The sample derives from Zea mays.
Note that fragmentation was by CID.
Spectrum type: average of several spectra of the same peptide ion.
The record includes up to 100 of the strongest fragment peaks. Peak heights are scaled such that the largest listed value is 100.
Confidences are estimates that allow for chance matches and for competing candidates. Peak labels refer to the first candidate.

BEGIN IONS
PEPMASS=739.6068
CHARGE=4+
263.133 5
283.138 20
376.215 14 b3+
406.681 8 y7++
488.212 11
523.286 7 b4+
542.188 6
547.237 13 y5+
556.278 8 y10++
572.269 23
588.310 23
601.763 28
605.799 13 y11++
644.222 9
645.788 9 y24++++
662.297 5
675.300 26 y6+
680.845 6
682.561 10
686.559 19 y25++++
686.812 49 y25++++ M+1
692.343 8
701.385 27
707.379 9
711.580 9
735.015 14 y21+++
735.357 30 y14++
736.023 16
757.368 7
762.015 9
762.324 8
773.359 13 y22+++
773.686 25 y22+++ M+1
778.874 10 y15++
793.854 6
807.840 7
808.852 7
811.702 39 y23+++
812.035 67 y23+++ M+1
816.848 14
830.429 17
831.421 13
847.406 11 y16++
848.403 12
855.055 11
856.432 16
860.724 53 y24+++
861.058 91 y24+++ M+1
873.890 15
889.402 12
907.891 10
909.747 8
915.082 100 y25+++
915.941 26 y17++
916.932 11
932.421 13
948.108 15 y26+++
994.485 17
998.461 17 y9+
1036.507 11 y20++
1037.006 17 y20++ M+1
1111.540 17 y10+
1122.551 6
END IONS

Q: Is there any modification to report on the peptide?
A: No reportable modification.

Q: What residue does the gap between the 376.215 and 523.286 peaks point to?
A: The two peaks differ by 147.071; this matches phenylalanine (F), residue mass 147.068.

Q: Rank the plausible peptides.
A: LVYFDDMGALHHSSATVLSVHQEEGGR
ID confidence: very high, 99%
Next best: none close